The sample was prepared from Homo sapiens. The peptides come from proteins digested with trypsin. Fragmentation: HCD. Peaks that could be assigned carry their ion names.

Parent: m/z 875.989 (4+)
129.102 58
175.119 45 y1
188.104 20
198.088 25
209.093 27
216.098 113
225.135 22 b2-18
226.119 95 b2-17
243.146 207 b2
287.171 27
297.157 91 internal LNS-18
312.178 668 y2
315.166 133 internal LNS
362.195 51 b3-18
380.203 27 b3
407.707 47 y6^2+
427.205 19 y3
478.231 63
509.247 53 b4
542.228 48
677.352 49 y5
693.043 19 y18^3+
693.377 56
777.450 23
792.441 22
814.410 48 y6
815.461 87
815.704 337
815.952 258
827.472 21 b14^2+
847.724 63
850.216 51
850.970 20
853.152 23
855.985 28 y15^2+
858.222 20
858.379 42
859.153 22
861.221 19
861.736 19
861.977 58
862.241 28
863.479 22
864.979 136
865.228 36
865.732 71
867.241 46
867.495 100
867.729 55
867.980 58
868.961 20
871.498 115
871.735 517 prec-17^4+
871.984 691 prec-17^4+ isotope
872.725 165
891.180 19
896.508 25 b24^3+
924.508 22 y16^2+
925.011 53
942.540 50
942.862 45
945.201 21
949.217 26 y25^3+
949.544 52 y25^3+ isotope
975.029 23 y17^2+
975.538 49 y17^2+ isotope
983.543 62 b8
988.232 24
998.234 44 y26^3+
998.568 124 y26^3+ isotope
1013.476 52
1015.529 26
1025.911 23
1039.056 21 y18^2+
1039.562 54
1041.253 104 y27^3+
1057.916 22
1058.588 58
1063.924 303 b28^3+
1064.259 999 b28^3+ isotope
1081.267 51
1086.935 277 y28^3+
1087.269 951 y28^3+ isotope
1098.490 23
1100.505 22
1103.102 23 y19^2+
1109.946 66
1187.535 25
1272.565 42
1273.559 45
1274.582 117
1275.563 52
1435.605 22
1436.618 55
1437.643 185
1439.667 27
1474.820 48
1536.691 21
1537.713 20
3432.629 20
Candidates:
#1 NKHEFTILVTLKQTHLNSGVILSIHHLDHR, very strong, 99%
Formula: C157H254N48O43 | Cleavages seen: 15 of 29 | Protein: Protein kinase C-binding protein NELL2 (NELL2, Q99435) | Residues: 83-112 | Neutral mass: 3499.927 Da | Order not fixed by the main ion series: N1-K2, T6-L8, V9-L11, L16-I24, H26-L27